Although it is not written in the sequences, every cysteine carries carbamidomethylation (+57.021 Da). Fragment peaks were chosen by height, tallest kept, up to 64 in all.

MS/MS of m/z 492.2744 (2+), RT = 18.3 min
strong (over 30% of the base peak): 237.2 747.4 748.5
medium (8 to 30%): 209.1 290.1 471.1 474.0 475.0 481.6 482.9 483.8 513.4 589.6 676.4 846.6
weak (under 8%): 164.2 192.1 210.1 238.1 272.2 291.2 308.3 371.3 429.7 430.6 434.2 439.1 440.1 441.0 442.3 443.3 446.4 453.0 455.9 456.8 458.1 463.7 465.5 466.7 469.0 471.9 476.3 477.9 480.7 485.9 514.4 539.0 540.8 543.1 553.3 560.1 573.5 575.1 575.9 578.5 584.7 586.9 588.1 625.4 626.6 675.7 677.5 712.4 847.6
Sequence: HVAYAAVPR
Conf.: almost certain, 99%
Modified residues: none; Error: -0.6 ppm; Backbone bonds with an ion: 7 of 8; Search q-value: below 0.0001; Protein: Dihydrolipoyl dehydrogenase (lpdA, A0AAC9QSL9); Protein positions: 333-341; Taxon: Eubacterium limosum
Fragment matches: 209.1 [a(2)]; 237.2 [b(2)]; 272.2 [y(2)]; 290.1 [b(3)-H2O]; 308.3 [b(3)]; 371.3 [y(3)]; 442.3 [y(4)]; 471.1 [b(4)]; 513.4 [y(5)]; 676.4 [y(6)]; 677.5 [y(6) isotope]; 712.4 [b(7)]; 747.4 [y(7)]; 748.5 [y(7) isotope]; 846.6 [y(8)]; 847.6 [y(8) isotope]

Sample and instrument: The sample material stems from Eubacterium limosum. Sample details: strain: ATCC 8486; material: cells; medium: defined medium with 50 mM proline betaine; treatment: growth substrate proline betaine. Protein digestion was performed with trypsin. The peptides were measured on Orbitrap Fusion. Expect fragment mass errors of up to 0.5 m/z.